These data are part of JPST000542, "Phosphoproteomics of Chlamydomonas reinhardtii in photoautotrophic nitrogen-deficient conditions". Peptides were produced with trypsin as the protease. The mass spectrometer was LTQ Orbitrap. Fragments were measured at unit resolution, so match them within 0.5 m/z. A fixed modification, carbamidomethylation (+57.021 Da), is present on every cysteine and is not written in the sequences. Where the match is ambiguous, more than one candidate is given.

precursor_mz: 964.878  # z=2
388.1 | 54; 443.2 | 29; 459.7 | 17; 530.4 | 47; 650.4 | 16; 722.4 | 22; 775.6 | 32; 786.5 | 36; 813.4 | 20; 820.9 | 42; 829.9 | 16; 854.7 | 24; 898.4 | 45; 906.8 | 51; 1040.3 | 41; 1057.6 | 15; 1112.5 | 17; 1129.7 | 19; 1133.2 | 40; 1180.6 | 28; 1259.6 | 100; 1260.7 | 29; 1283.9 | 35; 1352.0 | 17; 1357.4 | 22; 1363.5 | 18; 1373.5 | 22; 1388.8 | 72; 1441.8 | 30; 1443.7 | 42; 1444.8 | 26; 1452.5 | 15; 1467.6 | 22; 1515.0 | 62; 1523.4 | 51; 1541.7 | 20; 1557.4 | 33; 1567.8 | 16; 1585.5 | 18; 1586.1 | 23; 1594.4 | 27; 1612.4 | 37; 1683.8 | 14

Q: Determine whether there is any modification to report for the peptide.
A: Yes. Mods: phosphorylation on S8.

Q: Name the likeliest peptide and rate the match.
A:
  TAAQAEGS(ph)DEDEDAAAAAR (0.98)

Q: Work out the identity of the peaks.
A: 388.1 y4, 1523.4 b15-H2O, 530.4 y6, 1040.3 b10, 1133.2 y11, 1612.4 b16, 1557.4 y15, 443.2 b5, 1594.4 b16-H2O, 1357.4 y13, 813.4 b9-H3PO4, 1585.5 b17-H3PO4, 829.9 y17-H3PO4^2+, 1452.5 b14-H2O

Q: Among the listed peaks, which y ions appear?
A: y4, y6, y11, y13 and y15.